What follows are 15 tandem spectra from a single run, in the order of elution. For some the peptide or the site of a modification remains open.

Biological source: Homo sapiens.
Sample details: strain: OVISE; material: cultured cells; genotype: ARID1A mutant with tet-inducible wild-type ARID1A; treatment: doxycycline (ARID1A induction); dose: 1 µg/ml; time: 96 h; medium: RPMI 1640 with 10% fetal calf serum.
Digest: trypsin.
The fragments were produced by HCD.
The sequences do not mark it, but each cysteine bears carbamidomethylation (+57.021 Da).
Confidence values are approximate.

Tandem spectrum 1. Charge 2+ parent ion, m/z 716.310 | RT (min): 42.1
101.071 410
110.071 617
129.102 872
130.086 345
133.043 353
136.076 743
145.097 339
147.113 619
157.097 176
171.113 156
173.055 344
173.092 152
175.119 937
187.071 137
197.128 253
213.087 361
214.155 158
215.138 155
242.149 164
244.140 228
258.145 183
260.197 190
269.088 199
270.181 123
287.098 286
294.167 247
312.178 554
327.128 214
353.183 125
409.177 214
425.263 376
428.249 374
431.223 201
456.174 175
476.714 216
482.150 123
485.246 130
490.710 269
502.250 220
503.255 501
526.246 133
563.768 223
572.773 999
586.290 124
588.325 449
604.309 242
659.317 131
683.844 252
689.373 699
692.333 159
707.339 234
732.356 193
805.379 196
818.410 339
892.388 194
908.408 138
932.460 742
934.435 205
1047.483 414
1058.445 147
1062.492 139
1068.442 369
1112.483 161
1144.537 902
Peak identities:
  175.119 y1
  312.178 y2
  425.263 y3
  588.325 y4
  689.373 y5
  818.410 y6
  932.460 y7
  1047.483 y8
  1144.537 y9
  572.773 y9++
  173.055 b2
  287.098 b3
  294.167 y2-H2O
  563.768 y9-H2O++
  269.088 b3-H2O
  482.150 b5-NH3
  213.087 internal PD
  327.128 internal NPD
  456.174 internal PDNE
  110.071 immonium H
  136.076 immonium Y
Suggested sequence: DGNPDNETYLHR via the M+1 peak (fair) or DGN[Deamidated]PDNETYLHR (speculative)
Deamidation and a 13C precursor both add about 1 Da.

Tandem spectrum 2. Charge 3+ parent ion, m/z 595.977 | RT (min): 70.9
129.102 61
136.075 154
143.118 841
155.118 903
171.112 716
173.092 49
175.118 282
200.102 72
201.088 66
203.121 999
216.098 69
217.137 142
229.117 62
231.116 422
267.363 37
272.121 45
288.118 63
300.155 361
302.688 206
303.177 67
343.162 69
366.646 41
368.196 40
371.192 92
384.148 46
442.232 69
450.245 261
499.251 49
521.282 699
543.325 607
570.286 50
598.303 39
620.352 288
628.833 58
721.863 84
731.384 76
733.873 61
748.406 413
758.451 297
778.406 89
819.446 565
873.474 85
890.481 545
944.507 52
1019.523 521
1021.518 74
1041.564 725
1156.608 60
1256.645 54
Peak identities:
  175.118 y1
  303.177 y2
  450.245 y3
  521.282 y4
  620.352 y5
  748.406 y6
  819.446 y7
  890.481 y8
  1019.523 y9
  731.384 y6-NH3
  300.155 internal AVE
  371.192 internal AVEA
Suggested sequence: [Acetyl]-PDVDKAVEAAQVAFQR (firm)
Modifications: acetylation on the N-terminus | Theoretical neutral mass: 1784.9057 Da | Share of listed intensity explained: 36% | Organism: Homo sapiens | Order not shown by the fragments: P1-V7
Probably co-isolated: VMLGETNPADSKPGTIR (3+, m/z 595.98): b2 231.116, y5 543.325, y7 758.451, y8 873.474, y10 1041.564

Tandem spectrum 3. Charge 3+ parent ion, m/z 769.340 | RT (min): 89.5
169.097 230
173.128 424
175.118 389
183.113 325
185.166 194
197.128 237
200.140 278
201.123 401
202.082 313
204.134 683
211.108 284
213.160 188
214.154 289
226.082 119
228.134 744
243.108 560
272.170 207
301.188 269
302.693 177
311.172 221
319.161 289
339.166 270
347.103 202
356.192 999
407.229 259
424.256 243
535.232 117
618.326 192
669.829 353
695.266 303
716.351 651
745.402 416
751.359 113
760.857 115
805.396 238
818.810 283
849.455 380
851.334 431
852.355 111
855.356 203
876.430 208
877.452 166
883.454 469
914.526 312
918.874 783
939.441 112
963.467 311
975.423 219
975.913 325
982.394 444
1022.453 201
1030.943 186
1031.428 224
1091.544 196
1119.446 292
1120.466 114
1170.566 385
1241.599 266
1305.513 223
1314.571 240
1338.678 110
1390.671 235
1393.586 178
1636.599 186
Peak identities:
  204.134 y2
  319.161 y3
  535.232 y5
  695.266 y6
  982.394 y9
  1119.446 y10
  1305.513 y12
  1636.599 y15
  818.810 y15++
  918.874 y17++
  975.423 y18++
  228.134 b2
  356.192 b3
  1030.943 y19-NH3++
  211.108 b2-NH3
  339.166 b3-NH3
  200.140 a2
Suggested sequence: INQISLDESGEHMGVCSEDGK via the M+1 peak (good)
Modifications: only the fixed ones | Theoretical neutral mass: 2303.9998 Da | Share of listed intensity explained: 34% | Organism: Homo sapiens | Order not shown by the fragments: I1-N2, S5-L6, D7-S9, G10-E11, M13-V15, S17-E18, G20-K21

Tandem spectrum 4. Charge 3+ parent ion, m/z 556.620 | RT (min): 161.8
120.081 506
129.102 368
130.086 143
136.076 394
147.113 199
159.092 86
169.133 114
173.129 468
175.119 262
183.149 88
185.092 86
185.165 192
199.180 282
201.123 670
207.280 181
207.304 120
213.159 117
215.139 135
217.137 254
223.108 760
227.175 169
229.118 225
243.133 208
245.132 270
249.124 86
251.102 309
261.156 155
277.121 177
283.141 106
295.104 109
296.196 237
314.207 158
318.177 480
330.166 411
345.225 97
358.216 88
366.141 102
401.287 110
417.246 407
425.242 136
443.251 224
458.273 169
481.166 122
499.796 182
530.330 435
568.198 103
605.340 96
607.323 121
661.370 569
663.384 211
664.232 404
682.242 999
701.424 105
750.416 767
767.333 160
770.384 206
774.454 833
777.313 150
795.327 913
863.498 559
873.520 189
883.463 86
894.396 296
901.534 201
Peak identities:
  147.113 y1
  261.156 y2
  318.177 y3
  417.246 y4
  530.330 y5
  661.370 y6
  774.454 y7
  873.520 y8
  295.104 b2
  366.141 b3
  481.166 b4
  568.198 b5
  682.242 b6
  795.327 b7
  894.396 b8
  129.102 y1-H2O
  130.086 y1-NH3
  664.232 b6-H2O
  777.313 b7-H2O
  767.333 a7
  358.216 internal IML
Suggested sequence: [Acetyl]-DHADSNIVIMLVGNK (firm)
Modifications: acetylation on the N-terminus | Theoretical neutral mass: 1666.8349 Da | Share of listed intensity explained: 41% | Order not shown by the fragments: D1-H2

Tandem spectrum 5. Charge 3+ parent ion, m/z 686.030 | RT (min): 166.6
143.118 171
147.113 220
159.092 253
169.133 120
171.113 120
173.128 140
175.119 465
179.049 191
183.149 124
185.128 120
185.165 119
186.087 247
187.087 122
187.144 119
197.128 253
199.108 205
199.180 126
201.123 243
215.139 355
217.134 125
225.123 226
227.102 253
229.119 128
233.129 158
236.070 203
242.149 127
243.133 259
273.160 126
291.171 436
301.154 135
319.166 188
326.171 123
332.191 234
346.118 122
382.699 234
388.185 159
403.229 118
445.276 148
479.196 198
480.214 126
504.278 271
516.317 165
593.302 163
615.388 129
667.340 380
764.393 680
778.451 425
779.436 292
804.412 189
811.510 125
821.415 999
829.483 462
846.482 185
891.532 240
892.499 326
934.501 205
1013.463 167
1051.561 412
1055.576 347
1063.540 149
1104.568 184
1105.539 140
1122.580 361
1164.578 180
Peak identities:
  175.119 y1
  403.229 y3
  504.278 y4
  667.340 y5
  764.393 y6
  382.699 y6++
  821.415 y7
  934.501 y8
  1063.540 y9
  1164.578 y10
  243.133 b2
  892.499 b8
  1122.580 b10
  225.123 b2-H2O
  1104.568 b10-H2O
  1105.539 b10-NH3
  215.139 a2
Suggested sequence: [Acetyl]-LSQLTHGITELGPYTLDR (firm)
Modifications: acetylation on the N-terminus | Theoretical neutral mass: 2055.0637 Da | Share of listed intensity explained: 38% | Organism: Homo sapiens | Order not shown by the fragments: L1-S2, Q3-I8, L16-D17

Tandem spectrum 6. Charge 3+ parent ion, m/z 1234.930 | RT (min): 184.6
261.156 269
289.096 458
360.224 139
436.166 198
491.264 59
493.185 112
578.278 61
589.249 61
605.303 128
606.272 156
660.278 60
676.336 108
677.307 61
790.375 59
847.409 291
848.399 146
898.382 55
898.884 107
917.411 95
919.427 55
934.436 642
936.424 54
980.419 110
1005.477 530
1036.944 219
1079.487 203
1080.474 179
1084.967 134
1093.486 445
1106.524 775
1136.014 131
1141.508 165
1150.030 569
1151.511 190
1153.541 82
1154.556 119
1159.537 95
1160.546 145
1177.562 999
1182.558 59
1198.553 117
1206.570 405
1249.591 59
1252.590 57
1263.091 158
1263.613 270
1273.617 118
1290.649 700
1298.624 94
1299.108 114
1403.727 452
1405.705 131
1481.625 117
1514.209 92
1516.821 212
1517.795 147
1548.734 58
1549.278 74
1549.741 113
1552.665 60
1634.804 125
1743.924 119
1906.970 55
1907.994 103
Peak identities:
  261.156 y2
  360.224 y3
  491.264 y4
  605.303 y5
  676.336 y6
  790.375 y7
  847.409 y8
  934.436 y9
  1005.477 y10
  1106.524 y11
  1177.562 y12
  1290.649 y13
  1403.727 y14
  1516.821 y15
  1743.924 y18
  1906.970 y19
  1548.734 y29++
  289.096 b2
  436.166 b3
  493.185 b4
  606.272 b5
  677.307 b6
  1481.625 b12
  1552.665 b13
  898.382 b15++
  1036.944 b18++
  1093.486 b19++
  1150.030 b20++
  1206.570 b21++
  1263.091 b22++
  1298.624 b23++
  917.411 y9-NH3
  1159.537 y12-H2O
  1160.546 y12-NH3
  1273.617 y13-NH3
  589.249 b5-NH3
  660.278 b6-NH3
  1084.967 b19-NH3++
  1141.508 b20-NH3++
  578.278 a5
  898.884 b15++ iso1
Suggested sequence: CQFGLAQECLHHAQDYGGLLLLATASGNANMVNK via the M+1 peak (good)
Modifications: only the fixed ones | Theoretical neutral mass: 3700.7549 Da | Share of listed intensity explained: 78% | Organism: Homo sapiens | Order not shown by the fragments: C1-Q2, Q7-H12, Q14-D15, N33-K34

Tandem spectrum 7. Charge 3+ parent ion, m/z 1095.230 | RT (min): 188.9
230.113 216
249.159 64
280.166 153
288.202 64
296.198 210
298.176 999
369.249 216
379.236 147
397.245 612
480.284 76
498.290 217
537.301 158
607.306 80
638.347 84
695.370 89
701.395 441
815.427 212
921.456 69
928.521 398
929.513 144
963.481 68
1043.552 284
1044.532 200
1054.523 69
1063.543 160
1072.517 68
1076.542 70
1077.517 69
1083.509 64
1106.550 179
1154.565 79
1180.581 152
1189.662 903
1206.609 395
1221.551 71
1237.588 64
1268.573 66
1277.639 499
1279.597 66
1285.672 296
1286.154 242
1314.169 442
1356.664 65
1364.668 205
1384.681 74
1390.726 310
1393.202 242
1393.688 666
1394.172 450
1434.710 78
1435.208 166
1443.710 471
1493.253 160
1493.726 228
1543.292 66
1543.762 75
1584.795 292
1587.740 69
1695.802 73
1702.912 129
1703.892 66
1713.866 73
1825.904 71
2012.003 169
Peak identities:
  288.202 y2
  701.395 y7
  815.427 y8
  928.521 y9
  1043.552 y10
  1206.609 y11
  1277.639 y12
  1390.726 y13
  1584.795 y15
  2012.003 y19
  1106.550 y21++
  1285.672 y24++
  1314.169 y25++
  1364.668 y26++
  1393.202 y27++
  1443.710 y28++
  1493.253 y29++
  298.176 b3
  397.245 b4
  498.290 b5
  1384.681 y27-NH3++
  1434.710 y28-H2O++
  1435.208 y28-NH3++
  280.166 b3-H2O
  379.236 b4-H2O
  480.284 b5-H2O
  537.301 b6-H2O
  638.347 b7-H2O
  695.370 b8-H2O
  1054.523 b11-NH3
  369.249 a4
  296.198 internal PVV
Suggested sequence: TPVVTGTGPNFSLGELQGHLAYDLNPASTGLR via the M+1 peak (good)
Modifications: none | Theoretical neutral mass: 3281.6681 Da | Share of listed intensity explained: 63% | Organism: Homo sapiens | Order not shown by the fragments: T1-V3, P9-F11, S12-L13, G14-Q17, G18-H19, P26-G30, L31-R32

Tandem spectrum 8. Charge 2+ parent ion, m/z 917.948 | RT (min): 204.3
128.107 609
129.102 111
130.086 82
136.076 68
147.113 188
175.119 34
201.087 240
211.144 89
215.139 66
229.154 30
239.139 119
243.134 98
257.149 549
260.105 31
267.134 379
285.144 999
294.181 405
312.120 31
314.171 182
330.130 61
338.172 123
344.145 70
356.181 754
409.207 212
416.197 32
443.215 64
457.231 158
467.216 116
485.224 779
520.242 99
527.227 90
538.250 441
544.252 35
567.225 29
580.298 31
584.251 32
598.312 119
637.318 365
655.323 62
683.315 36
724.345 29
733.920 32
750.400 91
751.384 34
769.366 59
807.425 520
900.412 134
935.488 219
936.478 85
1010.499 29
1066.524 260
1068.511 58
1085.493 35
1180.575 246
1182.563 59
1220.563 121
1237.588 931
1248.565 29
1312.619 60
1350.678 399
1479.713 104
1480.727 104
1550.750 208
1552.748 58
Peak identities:
  147.113 y1
  294.181 y2
  409.207 y3
  538.250 y4
  637.318 y5
  750.400 y6
  807.425 y7
  935.488 y8
  1066.524 y9
  1180.575 y10
  1237.588 y11
  1350.678 y12
  1479.713 y13
  1550.750 y14
  285.144 b2
  356.181 b3
  485.224 b4
  598.312 b5
  655.323 b6
  769.366 b7
  900.412 b8
  1085.493 b10
  129.102 y1-H2O
  130.086 y1-NH3
  520.242 y4-H2O
  1220.563 y11-NH3
  267.134 b2-H2O
  338.172 b3-H2O
  467.216 b4-H2O
  580.298 b5-H2O
  128.107 a1
  257.149 a2
  457.231 a4
  201.087 internal EA
  215.139 internal EL-CO
  243.134 internal EL
  260.105 internal MQ
  312.120 internal EAE-H2O
  314.171 internal AEL
  330.130 internal EAE
  344.145 internal VED
  416.197 internal LGNM
  443.215 internal EAEL
  1480.727 y13 iso1
Suggested sequence: [Acetyl]-LEAELGNMQGLVEDFK (firm)
Modifications: acetylation on the N-terminus | Theoretical neutral mass: 1833.8819 Da | Share of listed intensity explained: 91% | Organism: Homo sapiens | Order not shown by the fragments: L1-E2

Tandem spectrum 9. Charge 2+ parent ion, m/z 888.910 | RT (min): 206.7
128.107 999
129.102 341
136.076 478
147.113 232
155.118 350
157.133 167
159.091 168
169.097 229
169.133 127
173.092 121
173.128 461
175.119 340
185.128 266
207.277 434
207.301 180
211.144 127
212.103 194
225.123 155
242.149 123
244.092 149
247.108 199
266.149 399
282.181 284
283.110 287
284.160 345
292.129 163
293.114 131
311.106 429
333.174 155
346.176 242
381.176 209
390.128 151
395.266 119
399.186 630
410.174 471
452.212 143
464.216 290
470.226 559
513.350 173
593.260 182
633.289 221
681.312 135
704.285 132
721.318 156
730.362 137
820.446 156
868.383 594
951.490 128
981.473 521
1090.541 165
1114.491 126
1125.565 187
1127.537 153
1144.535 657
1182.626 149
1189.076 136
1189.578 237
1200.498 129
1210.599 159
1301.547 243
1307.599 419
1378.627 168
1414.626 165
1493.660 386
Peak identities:
  147.113 y1
  333.174 y3
  464.216 y4
  593.260 y5
  721.318 y6
  868.383 y7
  981.473 y8
  1144.535 y9
  1307.599 y10
  1378.627 y11
  1493.660 y12
  284.160 b2
  399.186 b3
  470.226 b4
  633.289 b5
  129.102 y1-H2O
  704.285 y6-NH3
  681.312 y11-NH3++
  266.149 b2-H2O
  381.176 b3-H2O
  452.212 b4-H2O
  128.107 a1
  244.092 internal QD
  136.076 immonium Y
Suggested sequence: [Acetyl]-LQDAYYIFQEMADK (firm)
Modifications: acetylation on the N-terminus | Theoretical neutral mass: 1775.8076 Da | Share of listed intensity explained: 50% | Organism: Homo sapiens | Order not shown by the fragments: L1-Q2, A12-D13

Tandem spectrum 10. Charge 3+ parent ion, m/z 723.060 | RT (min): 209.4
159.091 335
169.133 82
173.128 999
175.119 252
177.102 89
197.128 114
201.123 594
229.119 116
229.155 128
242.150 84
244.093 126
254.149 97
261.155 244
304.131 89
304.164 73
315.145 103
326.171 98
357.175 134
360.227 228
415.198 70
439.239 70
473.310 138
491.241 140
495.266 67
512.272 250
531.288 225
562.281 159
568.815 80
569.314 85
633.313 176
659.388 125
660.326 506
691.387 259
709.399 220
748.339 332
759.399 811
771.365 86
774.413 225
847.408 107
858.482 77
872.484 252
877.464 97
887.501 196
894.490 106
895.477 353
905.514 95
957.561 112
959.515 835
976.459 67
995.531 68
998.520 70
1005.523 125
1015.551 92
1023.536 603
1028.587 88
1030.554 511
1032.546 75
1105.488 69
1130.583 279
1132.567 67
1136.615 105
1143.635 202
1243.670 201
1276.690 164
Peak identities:
  175.119 y1
  304.164 y2
  531.288 y4
  660.326 y5
  759.399 y6
  872.484 y7
  959.515 y8
  1030.554 y9
  1143.635 y10
  244.093 b2
  357.175 b3
  709.399 b6
  895.477 b7
  1023.536 b8
  512.272 b8++
  1136.615 b9
  568.815 b9++
  495.266 b4-H2O
  691.387 b6-H2O
  877.464 b7-H2O
  439.239 b7-H2O++
  1005.523 b8-H2O
  1276.690 b11-H2O
  169.133 internal PV-CO
  173.128 internal SL-CO
  197.128 internal PV
  201.123 internal SL
  229.119 internal VE
  242.150 internal QL
  315.145 internal WQ
  159.091 immonium W
  569.314 b9++ iso1
Suggested sequence: ENIRPVWQLASLVENIER via the M+1 peak (good)
Modifications: none | Theoretical neutral mass: 2165.1593 Da | Share of listed intensity explained: 68% | Organism: Homo sapiens | Order not shown by the fragments: E1-N2, R4-V6, N15-I16

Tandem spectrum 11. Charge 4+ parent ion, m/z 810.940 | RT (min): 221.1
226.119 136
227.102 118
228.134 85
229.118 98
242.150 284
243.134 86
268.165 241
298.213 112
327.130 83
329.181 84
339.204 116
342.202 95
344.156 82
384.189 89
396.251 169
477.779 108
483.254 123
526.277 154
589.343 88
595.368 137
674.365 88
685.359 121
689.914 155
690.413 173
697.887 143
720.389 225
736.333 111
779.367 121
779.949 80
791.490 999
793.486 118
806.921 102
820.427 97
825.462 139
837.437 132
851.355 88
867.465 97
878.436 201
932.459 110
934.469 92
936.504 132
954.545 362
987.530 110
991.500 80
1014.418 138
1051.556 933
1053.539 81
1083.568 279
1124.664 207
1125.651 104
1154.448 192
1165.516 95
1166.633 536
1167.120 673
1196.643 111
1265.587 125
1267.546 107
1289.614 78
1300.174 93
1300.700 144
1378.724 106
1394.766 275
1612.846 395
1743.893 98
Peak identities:
  595.368 y5
  791.490 y7
  396.251 y7++
  954.545 y8
  477.779 y8++
  1124.664 y10
  1612.846 y14
  806.921 y14++
  1743.893 y15
  1166.633 y20++
  1300.174 y23++
  298.213 b3
  339.204 y6-NH3++
  932.459 y16-NH3++
  226.119 internal GAP
  268.165 internal PAV
  329.181 internal LQS
  344.156 internal QSGA
  589.343 internal PQLLH
  720.389 internal PQLLHM
Suggested sequence: ALLQSGAPAVPQLLHMPDFEGLYPVHLAVR via the M+1 peak (tentative) or ALLQSGAPAVPQ[Deamidated]LLHMPDFEGLYPVHLAVR (speculative)
Deamidation and a 13C precursor both add about 1 Da.
Organism: Homo sapiens

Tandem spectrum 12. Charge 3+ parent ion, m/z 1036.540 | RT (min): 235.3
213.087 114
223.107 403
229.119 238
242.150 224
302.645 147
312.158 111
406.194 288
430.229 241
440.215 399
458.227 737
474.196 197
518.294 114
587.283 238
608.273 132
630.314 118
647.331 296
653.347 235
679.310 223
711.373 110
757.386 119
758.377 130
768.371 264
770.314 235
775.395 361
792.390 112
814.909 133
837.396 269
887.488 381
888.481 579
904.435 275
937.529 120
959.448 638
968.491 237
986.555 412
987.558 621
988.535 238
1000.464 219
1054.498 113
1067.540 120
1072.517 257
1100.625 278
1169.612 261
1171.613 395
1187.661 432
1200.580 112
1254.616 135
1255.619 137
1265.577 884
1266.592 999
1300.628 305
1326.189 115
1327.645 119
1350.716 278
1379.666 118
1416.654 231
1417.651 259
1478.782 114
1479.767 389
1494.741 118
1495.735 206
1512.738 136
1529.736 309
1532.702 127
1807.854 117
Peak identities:
  406.194 y4
  647.331 y6
  775.395 y7
  888.481 y8
  987.558 y9
  1100.625 y10
  1187.661 y11
  1350.716 y12
  1479.767 y13
  1171.613 y21++
  458.227 b5
  837.396 b9
  1000.464 b10
  1200.580 b12
  1416.654 b14
  1529.736 b15
  630.314 y6-NH3
  757.386 y7-H2O
  758.377 y7-NH3
  1495.735 y28-H2O++
  440.215 b5-H2O
  1512.738 b15-NH3
  430.229 a5
  229.119 internal DL
  242.150 internal IQ
  1417.651 b14 iso1
Suggested sequence: VGETAPPNAYTVTDLVEYSIVIQQLSN[Deamidated]GK (good)
Modifications: deamidation on N27 | Theoretical neutral mass: 3106.5710 Da | Share of listed intensity explained: 46% | Organism: Homo sapiens | Order not shown by the fragments: V1-A5, P6-N8, T11-V12, T13-D14, Q24-L25, S26-K29

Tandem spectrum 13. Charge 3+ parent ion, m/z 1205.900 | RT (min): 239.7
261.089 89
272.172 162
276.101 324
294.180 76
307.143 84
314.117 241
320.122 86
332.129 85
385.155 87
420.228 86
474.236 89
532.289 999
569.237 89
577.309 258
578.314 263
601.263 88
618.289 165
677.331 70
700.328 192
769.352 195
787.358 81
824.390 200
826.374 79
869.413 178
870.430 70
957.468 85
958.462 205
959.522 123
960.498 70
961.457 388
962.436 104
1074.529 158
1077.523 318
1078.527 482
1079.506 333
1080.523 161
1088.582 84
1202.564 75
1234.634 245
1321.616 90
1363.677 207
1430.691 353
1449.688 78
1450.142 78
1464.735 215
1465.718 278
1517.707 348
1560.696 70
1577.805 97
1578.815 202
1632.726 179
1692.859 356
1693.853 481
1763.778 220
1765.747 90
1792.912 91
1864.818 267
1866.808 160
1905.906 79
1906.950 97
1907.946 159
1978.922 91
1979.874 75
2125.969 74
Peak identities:
  307.143 y2
  420.228 y3
  677.331 y5
  824.390 y6
  961.457 y7
  1074.529 y8
  1430.691 y11
  1517.707 y12
  1632.726 y13
  1763.778 y14
  1864.818 y15
  261.089 b2
  332.129 b3
  1088.582 b11
  314.117 b3-H2O
  385.155 b4-H2O
  700.328 b7-H2O
  787.358 b8-H2O
  957.468 b10-H2O
Suggested sequence: EMAATTLSGLLQCNFLTMDSPMQIHFEQLCK via the M+1 peak (fair) or EMAATTLSGLLQCN[Deamidated]FLTMDSPMQIHFEQLCK (speculative) or EMAATTLSGLLQ[Deamidated]CNFLTMDSPMQIHFEQLCK (speculative)
Organism: Homo sapiens

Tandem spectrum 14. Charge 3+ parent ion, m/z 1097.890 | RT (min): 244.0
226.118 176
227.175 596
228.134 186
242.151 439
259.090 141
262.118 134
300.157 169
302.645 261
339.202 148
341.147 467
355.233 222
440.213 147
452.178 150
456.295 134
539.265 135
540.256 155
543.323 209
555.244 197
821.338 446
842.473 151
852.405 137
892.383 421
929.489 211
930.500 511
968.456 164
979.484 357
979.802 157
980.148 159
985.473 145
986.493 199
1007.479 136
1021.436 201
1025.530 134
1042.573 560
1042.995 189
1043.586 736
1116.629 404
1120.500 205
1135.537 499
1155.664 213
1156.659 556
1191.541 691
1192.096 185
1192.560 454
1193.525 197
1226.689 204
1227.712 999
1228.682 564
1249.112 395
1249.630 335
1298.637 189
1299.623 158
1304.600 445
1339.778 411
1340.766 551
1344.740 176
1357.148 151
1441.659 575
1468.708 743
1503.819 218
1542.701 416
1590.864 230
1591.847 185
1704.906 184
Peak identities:
  821.338 y7
  892.383 y8
  1021.436 y9
  1120.500 y10
  1191.541 y11
  1304.600 y12
  1441.659 y13
  985.473 y19++
  1042.995 y20++
  1249.112 y24++
  1298.637 y25++
  1468.708 y28++
  979.484 y28+++
  227.175 b2
  355.233 b3
  339.202 internal LQP
  341.147 internal PQD
  440.213 internal PQDV
Suggested sequence: ILQPQDVDLALDSGASLLHLAVEAGQEECAK via the M+1 peak (good)
Modifications: only the fixed ones | Theoretical neutral mass: 3289.6500 Da | Share of listed intensity explained: 34% | Organism: Homo sapiens | Order not shown by the fragments: P4-D6, D8-L11, S13-L18, G25-K31

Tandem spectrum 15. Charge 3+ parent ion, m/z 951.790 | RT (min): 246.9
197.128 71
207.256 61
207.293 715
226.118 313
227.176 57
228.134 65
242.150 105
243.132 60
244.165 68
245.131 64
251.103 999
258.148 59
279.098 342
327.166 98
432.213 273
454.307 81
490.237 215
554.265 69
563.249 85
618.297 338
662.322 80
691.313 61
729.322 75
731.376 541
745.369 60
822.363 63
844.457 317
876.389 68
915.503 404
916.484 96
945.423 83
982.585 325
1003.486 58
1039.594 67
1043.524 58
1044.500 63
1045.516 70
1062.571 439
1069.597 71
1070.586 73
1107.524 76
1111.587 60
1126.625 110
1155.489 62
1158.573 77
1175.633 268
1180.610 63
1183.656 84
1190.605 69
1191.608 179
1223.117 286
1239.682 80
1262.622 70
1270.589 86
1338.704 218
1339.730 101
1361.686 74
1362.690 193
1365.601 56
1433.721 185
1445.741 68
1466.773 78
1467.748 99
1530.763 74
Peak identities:
  490.237 y4
  618.297 y5
  731.376 y6
  844.457 y7
  915.503 y8
  1062.571 y9
  1175.633 y10
  1338.704 y11
  1466.773 y12
  1003.486 y16++
  1223.117 y20++
  279.098 b2
  251.103 a2
  226.118 internal PQ
  227.176 internal LL
  242.150 internal LQ
  327.166 internal PQT
  729.322 internal PQTICE
Suggested sequence: DYEPQTICEHLQYLFALLQNSNR via the M+1 peak (good)
Modifications: only the fixed ones | Theoretical neutral mass: 2851.3599 Da | Share of listed intensity explained: 52% | Organism: Homo sapiens | Order not shown by the fragments: D1-Y2, P4-I7, C8-L11, N20-R23